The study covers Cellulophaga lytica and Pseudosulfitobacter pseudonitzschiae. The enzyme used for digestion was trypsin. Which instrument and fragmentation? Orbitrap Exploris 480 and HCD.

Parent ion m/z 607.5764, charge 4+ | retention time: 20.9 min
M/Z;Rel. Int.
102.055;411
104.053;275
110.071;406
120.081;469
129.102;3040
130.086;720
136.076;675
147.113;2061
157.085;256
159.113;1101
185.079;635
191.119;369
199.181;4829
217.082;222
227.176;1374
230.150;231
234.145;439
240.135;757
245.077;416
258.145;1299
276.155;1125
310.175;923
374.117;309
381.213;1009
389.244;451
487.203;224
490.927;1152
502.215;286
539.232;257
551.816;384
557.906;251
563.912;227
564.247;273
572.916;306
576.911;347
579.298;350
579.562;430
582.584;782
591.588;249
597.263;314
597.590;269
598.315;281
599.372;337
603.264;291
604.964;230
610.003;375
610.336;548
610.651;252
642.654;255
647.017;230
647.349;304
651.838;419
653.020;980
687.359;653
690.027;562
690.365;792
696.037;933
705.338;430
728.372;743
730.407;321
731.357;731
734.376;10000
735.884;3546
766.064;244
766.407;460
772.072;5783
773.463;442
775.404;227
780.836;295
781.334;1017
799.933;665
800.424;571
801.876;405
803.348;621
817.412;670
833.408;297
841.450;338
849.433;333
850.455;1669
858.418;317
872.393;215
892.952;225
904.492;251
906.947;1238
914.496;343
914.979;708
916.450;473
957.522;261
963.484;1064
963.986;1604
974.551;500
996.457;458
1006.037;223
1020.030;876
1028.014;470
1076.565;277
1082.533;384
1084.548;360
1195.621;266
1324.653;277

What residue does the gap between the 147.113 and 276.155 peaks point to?
Gap: 129.042 | Match: glutamate (E) | Residue mass: 129.043

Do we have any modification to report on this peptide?
None to report.

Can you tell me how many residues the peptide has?
Its length is 21 residues.

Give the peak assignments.
102.055,imm E
104.053,imm M
129.102,y1-H2O
130.086,y1-NH3
147.113,y1
199.181,a2
217.082,internal SE
227.176,b2
230.150,internal KT
240.135,internal PAA
245.077,internal DE
258.145,y2-H2O
276.155,y2
374.117,internal DEE
389.244,y3
487.203,internal LDEE
490.927,y13+++
502.215,internal DEEK
599.372,y5
610.003,y16+++
610.336,y16+++ isotope
642.654,b17+++
651.838,y11++
653.020,y17+++
687.359,y12++
696.037,y18+++
728.372,b6
730.407,y6
734.376,y19+++
735.884,y13++
772.072,y20+++
799.933,y14++
841.450,y7-H2O
849.433,b15++
850.455,y15++
914.496,y16++
957.522,b8
963.484,b17++
963.986,b17++ isotope
1020.030,b18++
1076.565,b19++

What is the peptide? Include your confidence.
LLDEEKTKPAAERSEMPLIEK (confident)

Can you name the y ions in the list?
y1, y2, y3, y5, y6, y11, y12, y13, y14, y15, y16, y17, y18, y19 and y20.

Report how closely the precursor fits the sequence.
The expected m/z is 607.5754, making the error +1.6 ppm.

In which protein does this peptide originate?
Asparagine--tRNA ligase (asnS, F0RC22, Cellulophaga lytica), residues 285 to 305.

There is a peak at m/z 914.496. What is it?
That peak, m/z 914.496, is y16++: the last 16 residues (KTKPAAERSEMPLIEK), charge 2+.